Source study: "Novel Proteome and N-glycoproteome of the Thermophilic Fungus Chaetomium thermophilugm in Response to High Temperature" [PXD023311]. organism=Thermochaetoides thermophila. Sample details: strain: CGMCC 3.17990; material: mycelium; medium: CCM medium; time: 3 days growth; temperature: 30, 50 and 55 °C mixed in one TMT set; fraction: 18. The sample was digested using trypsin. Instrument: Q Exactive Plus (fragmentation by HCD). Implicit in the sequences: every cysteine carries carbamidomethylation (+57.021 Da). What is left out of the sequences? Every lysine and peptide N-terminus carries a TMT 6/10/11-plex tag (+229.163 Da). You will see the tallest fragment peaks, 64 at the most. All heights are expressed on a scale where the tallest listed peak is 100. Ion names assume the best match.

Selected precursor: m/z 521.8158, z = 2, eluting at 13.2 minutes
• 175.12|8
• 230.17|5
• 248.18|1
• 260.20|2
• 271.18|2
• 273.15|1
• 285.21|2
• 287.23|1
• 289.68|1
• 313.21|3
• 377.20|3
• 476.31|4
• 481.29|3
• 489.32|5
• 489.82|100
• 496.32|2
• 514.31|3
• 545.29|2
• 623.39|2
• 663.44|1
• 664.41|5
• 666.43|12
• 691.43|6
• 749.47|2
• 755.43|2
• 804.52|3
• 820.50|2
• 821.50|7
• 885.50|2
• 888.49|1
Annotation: 175.12 = y1; 230.17 = cleaved tag; 271.18 = y2-NH3; 377.20 = b1; 481.29 = b3-CH4SO; 489.82 = parent-CH4SO++; 545.29 = b3; 666.43 = y6; 691.43 = b5-CH4SO; 755.43 = b5; 804.52 = b6-CH4SO
Best candidate: M[Oxidation]PAPIIR
Estimated confidence: 99%
Elemental formula: C44[13C]4H84N11[15N]O11S | Explained intensity: 75% | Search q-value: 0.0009 | Protein match: fumarate hydratase (CTHT_0012530, G0S168) | Protein positions: 116-122 | Species: Chaetomium thermophilum | Measured neutral mass: 1041.617 Da